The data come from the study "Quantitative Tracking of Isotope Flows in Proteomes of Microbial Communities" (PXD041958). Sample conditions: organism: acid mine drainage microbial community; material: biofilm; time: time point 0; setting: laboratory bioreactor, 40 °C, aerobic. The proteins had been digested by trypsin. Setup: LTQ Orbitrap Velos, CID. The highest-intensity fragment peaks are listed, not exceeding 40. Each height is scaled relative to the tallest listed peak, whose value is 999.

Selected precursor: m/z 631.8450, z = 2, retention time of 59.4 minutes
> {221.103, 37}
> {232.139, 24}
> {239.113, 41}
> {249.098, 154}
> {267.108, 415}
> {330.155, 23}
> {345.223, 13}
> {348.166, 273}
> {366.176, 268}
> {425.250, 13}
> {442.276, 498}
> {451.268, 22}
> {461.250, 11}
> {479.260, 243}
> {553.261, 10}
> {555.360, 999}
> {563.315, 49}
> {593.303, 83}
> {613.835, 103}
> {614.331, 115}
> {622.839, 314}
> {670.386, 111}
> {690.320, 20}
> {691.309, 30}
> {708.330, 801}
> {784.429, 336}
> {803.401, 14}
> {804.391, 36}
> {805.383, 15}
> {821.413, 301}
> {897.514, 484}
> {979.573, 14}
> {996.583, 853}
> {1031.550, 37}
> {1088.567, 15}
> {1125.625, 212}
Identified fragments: 232.139 is y2, 345.223 is y3, 442.276 is y4, 555.360 is y5, 670.386 is y6, 784.429 is y7, 897.514 is y8, 996.583 is y9, 1125.625 is y10, 563.315 is y10²⁺, 267.108 is b2, 366.176 is b3, 479.260 is b4, 593.303 is b5, 708.330 is b6, 821.413 is b7, 1031.550 is b9, 1088.567 is b10, 425.250 is y4-NH3, 249.098 is b2-H2O, 348.166 is b3-H2O, 461.250 is b4-H2O, 690.320 is b6-H2O, 691.309 is b6-NH3, 803.401 is b7-H2O, 804.391 is b7-NH3, 239.113 is a2, 451.268 is a4, 622.839 is prec-H2O²⁺
Proposed peptide: HQ(deam)VINDLPLGR
Reliability: 99%
Formula: C55H91N17O17; Calculated mass: 1261.6779 Da; Precursor error: -1.9 ppm; Cleavages seen: 10 of 10; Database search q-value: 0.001; Precursor neutral mass: 1261.675 Da